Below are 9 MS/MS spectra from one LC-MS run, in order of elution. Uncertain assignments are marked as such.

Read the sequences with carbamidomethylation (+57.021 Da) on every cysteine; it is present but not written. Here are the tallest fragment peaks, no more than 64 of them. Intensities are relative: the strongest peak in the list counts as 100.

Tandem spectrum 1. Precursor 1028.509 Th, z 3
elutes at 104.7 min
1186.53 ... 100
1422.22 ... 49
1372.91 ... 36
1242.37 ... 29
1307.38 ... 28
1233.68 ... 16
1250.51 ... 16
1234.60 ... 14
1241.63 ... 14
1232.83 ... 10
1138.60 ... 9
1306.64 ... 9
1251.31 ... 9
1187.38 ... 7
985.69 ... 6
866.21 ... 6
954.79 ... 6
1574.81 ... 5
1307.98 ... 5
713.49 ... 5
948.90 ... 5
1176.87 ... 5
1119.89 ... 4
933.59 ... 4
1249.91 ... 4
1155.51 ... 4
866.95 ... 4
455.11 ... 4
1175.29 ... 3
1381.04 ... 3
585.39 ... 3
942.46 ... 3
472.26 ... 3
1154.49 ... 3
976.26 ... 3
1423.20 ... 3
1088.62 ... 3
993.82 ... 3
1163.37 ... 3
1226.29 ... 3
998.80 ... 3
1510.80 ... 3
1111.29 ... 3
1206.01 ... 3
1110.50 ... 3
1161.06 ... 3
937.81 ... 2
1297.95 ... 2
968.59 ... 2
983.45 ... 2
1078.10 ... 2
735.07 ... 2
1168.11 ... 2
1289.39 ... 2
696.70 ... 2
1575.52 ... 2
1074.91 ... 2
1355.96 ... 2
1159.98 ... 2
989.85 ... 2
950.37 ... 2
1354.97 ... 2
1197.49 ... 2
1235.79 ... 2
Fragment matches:
1233.68 → y13
1574.81 → y16 +PEN(+0.98)
1186.53 → y23^2
1250.51 → y24^2 +Q
1306.64 → y25^2 +I
472.26 → b4
585.39 → b5 +I
713.49 → b6 +Q
954.79 → b17^2
1175.29 → b21^2
933.59 → y10-NH3
1234.60 → y13 isotope
Assignment: IQVMIQPSEDIVRPEN(+0.98)GPEQSQASGSASK 0.75; or another sequence or form 0.25

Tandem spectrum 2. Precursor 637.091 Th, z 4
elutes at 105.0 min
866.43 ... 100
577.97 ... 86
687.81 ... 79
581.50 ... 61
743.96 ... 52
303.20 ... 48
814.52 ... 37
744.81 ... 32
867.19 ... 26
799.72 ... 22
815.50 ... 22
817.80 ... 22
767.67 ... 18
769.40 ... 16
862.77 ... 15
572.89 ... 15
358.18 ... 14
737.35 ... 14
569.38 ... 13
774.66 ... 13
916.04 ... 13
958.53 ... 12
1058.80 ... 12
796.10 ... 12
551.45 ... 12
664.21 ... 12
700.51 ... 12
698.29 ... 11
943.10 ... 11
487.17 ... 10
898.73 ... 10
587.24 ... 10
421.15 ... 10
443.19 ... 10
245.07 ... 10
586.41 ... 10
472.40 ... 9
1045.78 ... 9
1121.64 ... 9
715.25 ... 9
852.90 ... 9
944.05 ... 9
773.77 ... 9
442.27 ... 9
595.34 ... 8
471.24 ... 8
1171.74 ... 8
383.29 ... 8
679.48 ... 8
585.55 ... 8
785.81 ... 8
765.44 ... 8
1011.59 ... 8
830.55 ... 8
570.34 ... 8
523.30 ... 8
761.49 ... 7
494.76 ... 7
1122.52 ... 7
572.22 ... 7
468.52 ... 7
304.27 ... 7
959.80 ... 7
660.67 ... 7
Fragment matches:
898.73 → y8
866.43 → y17^2
471.24 → b5
586.41 → b6 +D
814.52 → b8 +DI
572.89 → b12^2
774.66 → b16^2
765.44 → b16-H2O^2
Assignment: VATAQDDITGDGTTSNVLIIGELLK at M+1 0.20; or VATAQDDITGDGTTSN(+0.98)VLIIGELLK 0.15; or another sequence or form 0.65

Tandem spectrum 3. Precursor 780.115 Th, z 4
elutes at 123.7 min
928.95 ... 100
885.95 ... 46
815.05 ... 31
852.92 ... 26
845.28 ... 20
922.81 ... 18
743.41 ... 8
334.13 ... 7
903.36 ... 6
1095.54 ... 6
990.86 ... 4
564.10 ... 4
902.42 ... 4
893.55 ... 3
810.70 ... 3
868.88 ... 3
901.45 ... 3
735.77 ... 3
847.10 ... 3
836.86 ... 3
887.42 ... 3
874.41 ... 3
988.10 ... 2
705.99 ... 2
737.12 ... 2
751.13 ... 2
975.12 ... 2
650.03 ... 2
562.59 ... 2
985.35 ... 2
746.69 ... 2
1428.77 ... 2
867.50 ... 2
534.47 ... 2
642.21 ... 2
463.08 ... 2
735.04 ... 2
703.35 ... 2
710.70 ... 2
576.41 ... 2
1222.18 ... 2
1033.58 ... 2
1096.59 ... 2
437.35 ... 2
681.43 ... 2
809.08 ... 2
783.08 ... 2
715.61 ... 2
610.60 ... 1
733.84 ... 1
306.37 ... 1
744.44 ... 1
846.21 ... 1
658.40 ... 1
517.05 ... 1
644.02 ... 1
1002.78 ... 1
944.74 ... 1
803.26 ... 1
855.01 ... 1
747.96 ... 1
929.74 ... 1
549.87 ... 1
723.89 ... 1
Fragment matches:
746.69 → y13^2
845.28 → y15^2 +PT
564.10 → y15^3
988.10 → y18^2 +GID
815.05 → y22^3
852.92 → y23^3 +I
885.95 → y24^3 +V
928.95 → y25^3 +E
990.86 → y26^3 +W
334.13 → b2 +FW
1428.77 → b12
922.81 → y25-H2O^3
Assignment: FWEVISDEHGIDPTGTYHGDSDLQ(+0.98)LER 0.25; or FWEVISDEHGIDPTGTYHGDSDLQLER at M+1 0.10; or another sequence or form 0.65

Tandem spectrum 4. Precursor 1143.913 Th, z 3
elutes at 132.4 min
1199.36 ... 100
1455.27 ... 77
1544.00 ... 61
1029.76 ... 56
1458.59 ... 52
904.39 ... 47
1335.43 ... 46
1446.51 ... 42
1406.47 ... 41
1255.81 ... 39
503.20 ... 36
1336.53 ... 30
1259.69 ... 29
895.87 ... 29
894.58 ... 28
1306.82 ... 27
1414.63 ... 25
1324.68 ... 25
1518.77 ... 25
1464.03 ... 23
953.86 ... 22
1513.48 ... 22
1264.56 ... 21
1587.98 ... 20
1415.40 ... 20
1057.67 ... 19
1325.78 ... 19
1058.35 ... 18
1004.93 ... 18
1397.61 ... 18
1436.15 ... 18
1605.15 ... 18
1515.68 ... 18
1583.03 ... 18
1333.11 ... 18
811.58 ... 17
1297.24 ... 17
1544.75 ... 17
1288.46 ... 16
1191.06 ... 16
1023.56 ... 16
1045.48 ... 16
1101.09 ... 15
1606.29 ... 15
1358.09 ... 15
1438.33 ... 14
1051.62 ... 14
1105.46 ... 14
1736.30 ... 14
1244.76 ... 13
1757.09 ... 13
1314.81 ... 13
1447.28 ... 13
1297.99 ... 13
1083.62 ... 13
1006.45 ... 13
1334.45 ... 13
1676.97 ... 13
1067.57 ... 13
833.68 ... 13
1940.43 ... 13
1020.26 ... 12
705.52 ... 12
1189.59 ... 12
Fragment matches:
503.20 → y5
894.58 → y8 +FED
1023.56 → y9 +E
1264.56 → y11 +KL
904.39 → y16^2
953.86 → y17^2 +V
1058.35 → y19^2 +HA
1199.36 → y22^2 +GLI
1255.81 → y23^2 +I
1306.82 → y24^2 +T
1335.43 → y25^2 +G
1458.59 → y27^2 +SC
1515.68 → y28^2 +N
1544.00 → y29^2 +G
1029.76 → y29^3
1067.57 → y30^3 +I
1083.62 → b21^2
1406.47 → b26^2
1464.03 → b27^2 +D
1006.45 → y9-NH3
1259.69 → b24-H2O^2
1333.11 → b25-H2O^2
1397.61 → b26-H2O^2
1455.27 → b27-H2O^2
811.58 → y14^2 or b16^2
Assignment: QTIGNSCGTIGLIHAVAN(+0.98)NQDKLEFEDGSVLK 0.55; or QTIGNSCGTIGLIHAVANN(+0.98)QDKLEFEDGSVLK 0.20; or QTIGNSCGTIGLIHAVANNQ(+0.98)DKLEFEDGSVLK 0.10; or another sequence or form 0.15
Same sequence; the site is what is uncertain.

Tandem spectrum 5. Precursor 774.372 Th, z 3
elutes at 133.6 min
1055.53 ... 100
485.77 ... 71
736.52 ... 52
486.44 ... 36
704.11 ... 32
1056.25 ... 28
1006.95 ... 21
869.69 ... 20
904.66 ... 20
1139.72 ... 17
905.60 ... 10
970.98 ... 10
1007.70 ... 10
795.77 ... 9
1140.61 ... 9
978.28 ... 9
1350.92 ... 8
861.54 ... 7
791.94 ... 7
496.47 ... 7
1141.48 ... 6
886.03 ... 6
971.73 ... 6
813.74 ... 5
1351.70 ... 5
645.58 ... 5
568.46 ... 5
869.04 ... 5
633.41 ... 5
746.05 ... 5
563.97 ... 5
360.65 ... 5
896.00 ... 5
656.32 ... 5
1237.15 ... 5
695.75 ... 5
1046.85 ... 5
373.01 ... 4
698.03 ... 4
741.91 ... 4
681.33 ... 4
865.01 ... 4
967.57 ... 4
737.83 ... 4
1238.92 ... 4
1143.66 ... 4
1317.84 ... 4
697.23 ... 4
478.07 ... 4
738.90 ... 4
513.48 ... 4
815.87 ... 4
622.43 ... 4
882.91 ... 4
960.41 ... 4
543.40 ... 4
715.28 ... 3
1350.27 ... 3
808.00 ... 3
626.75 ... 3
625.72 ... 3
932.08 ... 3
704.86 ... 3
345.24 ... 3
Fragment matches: none made
Assignment: not identified

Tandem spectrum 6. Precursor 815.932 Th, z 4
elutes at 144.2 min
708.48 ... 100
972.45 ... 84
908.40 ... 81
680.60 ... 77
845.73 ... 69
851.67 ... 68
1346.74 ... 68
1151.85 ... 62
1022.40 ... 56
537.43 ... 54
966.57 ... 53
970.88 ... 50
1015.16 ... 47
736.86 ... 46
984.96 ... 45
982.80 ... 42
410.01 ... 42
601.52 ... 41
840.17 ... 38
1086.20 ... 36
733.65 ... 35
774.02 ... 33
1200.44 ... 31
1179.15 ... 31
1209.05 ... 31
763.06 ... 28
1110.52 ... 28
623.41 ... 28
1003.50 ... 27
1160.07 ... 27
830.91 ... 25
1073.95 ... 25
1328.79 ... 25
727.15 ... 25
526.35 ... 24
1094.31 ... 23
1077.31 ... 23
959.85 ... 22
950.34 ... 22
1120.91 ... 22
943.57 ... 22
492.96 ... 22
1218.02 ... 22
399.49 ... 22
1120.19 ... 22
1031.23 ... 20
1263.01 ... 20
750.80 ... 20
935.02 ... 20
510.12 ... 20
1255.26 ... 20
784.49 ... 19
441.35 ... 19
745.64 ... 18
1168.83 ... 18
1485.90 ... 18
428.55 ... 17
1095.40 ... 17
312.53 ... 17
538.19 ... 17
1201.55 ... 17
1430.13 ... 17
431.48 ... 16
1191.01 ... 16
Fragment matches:
510.12 → y4
623.41 → y5 +L
312.53 → y5^2
1003.50 → y8 +NHE
1346.74 → y11 +ETL
1094.31 → y19^2
1151.85 → y20^2 +D
399.49 → b3 +LER
708.48 → b6 +PVI
537.43 → b9^2 +HID
601.52 → b10^2 +Q
680.60 → b12^2 +TG
908.40 → b16^2
1022.40 → b18^2 +VE
1015.16 → b26^3
1328.79 → y11-H2O
1120.19 → b20-H2O^2
851.67 → b15^2 or y22^3
Assignment: LERPVIHIDQTGENVLVETLNHELYEAK at M+1 0.30; or LERPVIHIDQ(+0.98)TGENVLVETLNHELYEAK 0.30; or LERPVIHIDQTGEN(+0.98)VLVETLNHELYEAK 0.25; or another sequence or form 0.15
Protein's organism: Bos taurus

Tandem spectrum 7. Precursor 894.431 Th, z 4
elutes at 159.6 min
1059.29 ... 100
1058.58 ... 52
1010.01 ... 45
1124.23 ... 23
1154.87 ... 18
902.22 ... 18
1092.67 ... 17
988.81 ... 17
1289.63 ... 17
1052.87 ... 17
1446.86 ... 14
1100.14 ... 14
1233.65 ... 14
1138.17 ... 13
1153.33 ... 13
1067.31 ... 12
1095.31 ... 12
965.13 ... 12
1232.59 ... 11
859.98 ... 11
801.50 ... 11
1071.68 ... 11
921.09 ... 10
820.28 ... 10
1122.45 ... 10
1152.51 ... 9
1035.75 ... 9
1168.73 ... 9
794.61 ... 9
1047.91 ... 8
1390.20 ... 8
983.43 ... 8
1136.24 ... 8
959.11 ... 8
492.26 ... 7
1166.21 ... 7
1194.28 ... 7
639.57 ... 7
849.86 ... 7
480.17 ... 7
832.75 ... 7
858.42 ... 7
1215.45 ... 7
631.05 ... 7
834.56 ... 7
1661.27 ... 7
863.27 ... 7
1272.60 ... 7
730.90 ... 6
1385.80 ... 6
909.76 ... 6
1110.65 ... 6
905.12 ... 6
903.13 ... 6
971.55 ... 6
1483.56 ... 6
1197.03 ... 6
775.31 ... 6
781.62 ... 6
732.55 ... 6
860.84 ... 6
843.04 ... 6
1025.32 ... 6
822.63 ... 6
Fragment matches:
732.55 → y7
902.22 → y16^2
1010.01 → y18^2 +TD
1095.31 → y20^2 +GL
1232.59 → y22^2 +CD
859.98 → y23^3 +L
1446.86 → y26^2 +DSI
965.13 → y26^3
988.81 → y27^3 +A
1058.58 → y29^3 +PL
1110.65 → b11
1385.80 → b13 +CD
480.17 → b5-H2O
1092.67 → b11-H2O or y30^3
1152.51 → y21^2 or y11-H2O
Assignment: IGETPLADSILCDGLTDAFHNYHMGITAENVAK at M+1 0.55; or IGETPLADSILCDGLTDAFHN(+0.98)YHMGITAENVAK 0.20; or another sequence or form 0.25
The 1 Da shift has two readings: isotope or deamidation.

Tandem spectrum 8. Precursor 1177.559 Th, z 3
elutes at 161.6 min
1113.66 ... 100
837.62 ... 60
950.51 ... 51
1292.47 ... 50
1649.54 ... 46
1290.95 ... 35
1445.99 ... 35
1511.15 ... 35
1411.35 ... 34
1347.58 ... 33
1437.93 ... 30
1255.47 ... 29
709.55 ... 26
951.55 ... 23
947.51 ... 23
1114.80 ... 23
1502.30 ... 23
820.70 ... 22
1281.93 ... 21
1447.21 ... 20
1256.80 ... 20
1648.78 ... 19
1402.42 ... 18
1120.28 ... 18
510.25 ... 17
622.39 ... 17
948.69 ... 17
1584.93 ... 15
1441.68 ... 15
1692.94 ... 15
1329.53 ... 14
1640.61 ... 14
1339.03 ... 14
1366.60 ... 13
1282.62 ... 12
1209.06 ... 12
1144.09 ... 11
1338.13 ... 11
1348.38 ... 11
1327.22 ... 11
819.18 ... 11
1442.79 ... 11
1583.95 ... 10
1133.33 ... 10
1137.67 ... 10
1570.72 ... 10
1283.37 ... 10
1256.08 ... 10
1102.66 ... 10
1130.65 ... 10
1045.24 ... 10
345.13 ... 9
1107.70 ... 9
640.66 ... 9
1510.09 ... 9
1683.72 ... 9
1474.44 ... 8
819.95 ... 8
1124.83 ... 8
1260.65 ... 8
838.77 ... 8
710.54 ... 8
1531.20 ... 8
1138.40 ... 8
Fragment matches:
510.25 → y4
709.55 → y6 +AQ
837.62 → y7 +Q
950.51 → y8 +I
1113.66 → y9 +Y
1255.47 → y11 +AA
1441.68 → y13 +DA
1570.72 → y14 +E
1292.47 → y23^2
1366.60 → y24^2 +F
1445.99 → y25^2 +C
947.51 → b8
1437.93 → b12
1138.40 → b20^2
1290.95 → b23^2 +AAY
1347.58 → b24^2 +I
1511.15 → b27^2 +QAQ
1584.93 → b28^2 +F
1649.54 → b29^2 +E
345.13 → y3-H2O
622.39 → b6-H2O
1692.94 → b30^2 or y30-H2O^2
710.54 → y6 isotope
838.77 → y7 isotope
948.69 → b8 isotope
951.55 → y8 isotope
1114.80 → y9 isotope
1442.79 → y13 isotope
Assignment: KSPLTICFPEYTGSN(+0.98)TYEDAAAYIQAQFESK 0.80; or KSPLTICFPEYTGSNTYEDAAAYIQAQFESK at M+1 0.05
The 1 Da shift has two readings: isotope or deamidation.
Protein's organism: Bos taurus

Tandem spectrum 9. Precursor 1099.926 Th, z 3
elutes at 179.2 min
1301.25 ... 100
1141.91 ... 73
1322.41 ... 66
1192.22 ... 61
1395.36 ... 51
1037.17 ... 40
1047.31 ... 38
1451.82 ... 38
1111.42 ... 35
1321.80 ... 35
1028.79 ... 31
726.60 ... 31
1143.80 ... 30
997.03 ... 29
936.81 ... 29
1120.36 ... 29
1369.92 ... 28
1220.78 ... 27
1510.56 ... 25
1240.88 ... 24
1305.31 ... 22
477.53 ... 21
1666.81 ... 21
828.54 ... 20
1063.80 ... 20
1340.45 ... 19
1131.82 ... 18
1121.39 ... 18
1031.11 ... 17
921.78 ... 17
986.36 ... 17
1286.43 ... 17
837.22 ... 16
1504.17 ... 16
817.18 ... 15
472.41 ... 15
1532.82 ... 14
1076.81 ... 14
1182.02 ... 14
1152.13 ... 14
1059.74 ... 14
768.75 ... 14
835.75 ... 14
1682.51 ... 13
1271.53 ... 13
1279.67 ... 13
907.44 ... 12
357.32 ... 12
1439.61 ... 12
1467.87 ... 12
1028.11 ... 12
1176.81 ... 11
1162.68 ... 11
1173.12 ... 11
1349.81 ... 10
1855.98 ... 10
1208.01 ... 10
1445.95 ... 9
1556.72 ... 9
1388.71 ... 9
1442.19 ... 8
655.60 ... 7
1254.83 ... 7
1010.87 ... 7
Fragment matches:
726.60 → y6
1028.79 → y10
1141.91 → y11 +I
1254.83 → y12 +I
986.36 → y18^2
768.75 → b7
1192.22 → b22^2
1220.78 → b23^2 +G
1286.43 → b24^2 +M
1395.36 → b26^2 +AF
1445.95 → b27^2 +T
1010.87 → y10-H2O
1510.56 → b28-H2O^2
1321.80 → y24^2 or b25^2
1442.19 → b13 or y26^2
Assignment: VADKIQLISNMLDKVNEMIIGGGMAFTFLK at M+1 0.90
Protein's organism: Bos taurus

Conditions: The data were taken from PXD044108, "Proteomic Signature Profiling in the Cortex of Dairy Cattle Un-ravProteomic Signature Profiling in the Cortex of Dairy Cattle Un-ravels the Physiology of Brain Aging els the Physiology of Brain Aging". The sample was prepared from Bos taurus. Digestion: trypsin. Precursors were fragmented using CID; instrument: LTQ Orbitrap. Low-resolution MS/MS; allow 0.5 m/z on fragment masses.